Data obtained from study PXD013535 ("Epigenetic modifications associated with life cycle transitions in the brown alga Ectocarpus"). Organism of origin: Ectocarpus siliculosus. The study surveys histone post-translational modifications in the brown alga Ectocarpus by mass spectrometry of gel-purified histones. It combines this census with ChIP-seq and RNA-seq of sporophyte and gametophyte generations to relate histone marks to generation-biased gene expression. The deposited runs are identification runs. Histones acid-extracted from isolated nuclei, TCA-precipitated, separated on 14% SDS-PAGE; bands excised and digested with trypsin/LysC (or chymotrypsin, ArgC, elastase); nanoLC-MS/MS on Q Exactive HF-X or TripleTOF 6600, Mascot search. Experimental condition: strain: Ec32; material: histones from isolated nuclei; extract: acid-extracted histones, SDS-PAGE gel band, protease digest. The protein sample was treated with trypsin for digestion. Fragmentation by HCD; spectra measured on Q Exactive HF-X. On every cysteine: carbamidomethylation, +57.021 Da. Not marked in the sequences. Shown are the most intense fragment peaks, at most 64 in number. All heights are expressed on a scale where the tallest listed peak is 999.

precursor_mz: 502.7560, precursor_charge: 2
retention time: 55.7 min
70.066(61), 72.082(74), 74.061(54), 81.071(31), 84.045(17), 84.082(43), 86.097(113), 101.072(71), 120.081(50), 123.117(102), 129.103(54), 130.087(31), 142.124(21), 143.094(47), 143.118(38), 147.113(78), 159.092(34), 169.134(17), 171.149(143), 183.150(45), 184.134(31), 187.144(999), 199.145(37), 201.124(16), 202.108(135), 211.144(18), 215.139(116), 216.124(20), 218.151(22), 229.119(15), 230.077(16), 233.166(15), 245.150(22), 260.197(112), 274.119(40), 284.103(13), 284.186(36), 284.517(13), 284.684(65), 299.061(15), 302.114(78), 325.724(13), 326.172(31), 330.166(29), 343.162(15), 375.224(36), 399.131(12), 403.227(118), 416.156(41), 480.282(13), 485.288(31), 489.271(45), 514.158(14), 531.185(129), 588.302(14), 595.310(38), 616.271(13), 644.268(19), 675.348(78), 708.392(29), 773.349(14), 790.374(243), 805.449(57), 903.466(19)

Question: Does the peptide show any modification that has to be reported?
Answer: No, none.

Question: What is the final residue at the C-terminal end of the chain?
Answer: K, that is, lysine.

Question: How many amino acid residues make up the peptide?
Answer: Peptide length = 8 residues.

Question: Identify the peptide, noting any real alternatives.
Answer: TLDWNDIK, secure

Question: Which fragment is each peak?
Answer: y1 +K at 147.11, y2 +I at 260.20, y3 +D at 375.22, y4 +N at 489.27, y5 +W at 675.35, y6 +D at 790.37, y7 +L at 903.47, b2 +TL at 215.14, b3 +D at 330.17, y1-H2O at 129.10, y1-NH3 at 130.09, y6-NH3 at 773.35, a1 at 74.06, a2 at 187.14, int(LD-CO) at 201.12, int(LD) at 229.12, int(ND) at 230.08, int(DW-CO) at 274.12, int(DW) at 302.11, int(NDI) at 343.16, int(DWN) at 416.16, int(DWND) at 531.19, immonium K-NH3 at 84.08, immonium L/I at 86.10, immonium W at 159.09
Likely interfering peptide: VVPLDYVAK (2+), giving b2 at 199.15, y2 at 218.15, y4 at 480.28, y5 at 595.31, y6 at 708.39, y7 at 805.45